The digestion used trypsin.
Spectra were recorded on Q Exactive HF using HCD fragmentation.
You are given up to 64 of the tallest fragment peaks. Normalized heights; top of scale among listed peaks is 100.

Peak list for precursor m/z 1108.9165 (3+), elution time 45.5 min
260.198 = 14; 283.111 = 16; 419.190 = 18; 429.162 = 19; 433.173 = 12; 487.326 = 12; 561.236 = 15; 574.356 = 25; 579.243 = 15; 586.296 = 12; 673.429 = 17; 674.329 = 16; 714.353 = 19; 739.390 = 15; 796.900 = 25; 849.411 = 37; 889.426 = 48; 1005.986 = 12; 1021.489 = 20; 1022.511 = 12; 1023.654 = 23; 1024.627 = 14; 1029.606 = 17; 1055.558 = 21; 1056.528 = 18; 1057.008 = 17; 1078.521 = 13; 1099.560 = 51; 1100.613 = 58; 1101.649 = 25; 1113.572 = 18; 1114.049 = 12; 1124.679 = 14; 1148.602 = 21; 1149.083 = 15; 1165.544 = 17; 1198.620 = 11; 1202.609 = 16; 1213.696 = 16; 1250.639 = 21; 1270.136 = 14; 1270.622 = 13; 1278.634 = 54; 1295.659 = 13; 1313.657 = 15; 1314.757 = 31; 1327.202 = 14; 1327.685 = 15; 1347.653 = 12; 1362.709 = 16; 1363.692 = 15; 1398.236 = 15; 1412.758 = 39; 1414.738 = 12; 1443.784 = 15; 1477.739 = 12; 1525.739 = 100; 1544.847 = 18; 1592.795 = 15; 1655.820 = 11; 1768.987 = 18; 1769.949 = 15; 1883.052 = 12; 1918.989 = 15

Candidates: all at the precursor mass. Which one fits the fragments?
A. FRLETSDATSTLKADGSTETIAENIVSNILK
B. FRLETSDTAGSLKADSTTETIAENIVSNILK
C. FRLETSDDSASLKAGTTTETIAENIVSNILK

B, namely FRLETSDTAGSLKADSTTETIAENIVSNILK.

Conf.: near certain
Annotated peaks: y2 = 260.198, y4 = 487.326, y5 = 574.356, y6 = 673.429, y9 = 1029.606, y10 = 1100.613, y11 = 1213.696, y12 = 1314.757, y13 = 1443.784, y14 = 1544.847, y18 = 1918.989, b7 = 849.411, b9 = 1021.489, b10 = 1078.521, b11 = 1165.544, b12 = 1278.634, b14 = 1477.739, b14^2 = 739.390, b15 = 1592.795, b15^2 = 796.900, b19^2 = 1005.986, b20^2 = 1056.528, b24^2 = 1270.136, a12 = 1250.639